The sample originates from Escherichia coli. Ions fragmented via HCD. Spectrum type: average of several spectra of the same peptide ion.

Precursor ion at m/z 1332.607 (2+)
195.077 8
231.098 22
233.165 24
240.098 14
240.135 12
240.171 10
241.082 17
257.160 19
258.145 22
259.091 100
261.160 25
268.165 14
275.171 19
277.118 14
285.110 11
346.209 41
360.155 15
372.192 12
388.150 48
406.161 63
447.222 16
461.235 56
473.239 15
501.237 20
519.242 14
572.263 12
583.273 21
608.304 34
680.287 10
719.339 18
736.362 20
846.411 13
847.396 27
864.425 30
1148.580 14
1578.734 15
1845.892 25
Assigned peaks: [(259.09, "b2"), (406.16, "b3"), (461.24, "y4"), (388.15, "b3-H2O"), (346.21, "y3"), (608.30, "y5"), (864.43, "y7"), (847.40, "y7-NH3"), (1845.89, "y17"), (261.16, "int(FL)"), (233.17, "int(FL-CO)"), (231.10, "a2"), (258.15, "y2-NH3"), (583.27, "int(PGIDAE)"), (736.36, "y6"), (501.24, "b4-H2O"), (275.17, "y2"), (257.16, "y2-H2O"), (719.34, "y6-NH3"), (241.08, "b2-H2O"), (447.22, "int(FLAD)"), (1578.73, "y14"), (268.17, "int(PGI)"), (519.24, "b4"), (277.12, "int(EF)"), (1148.58, "y10"), (846.41, "y15(2+)"), (572.26, "b5-H2O")]
Possible peptides:
1) EEFLADNPGIDAEN[Deamidated]ANVQQFN[Deamidated]AQK [high]
2) EEFLADNPGIDAENAN[Deamidated]VQQFN[Deamidated]AQK [very low]
Chemical formula: C114H170N30O44 | Theoretical neutral mass: 2663.1987 Da | Stretches of unproven order: A5-N7, P8-G9, D11-N14, A15-V17, Q23-K24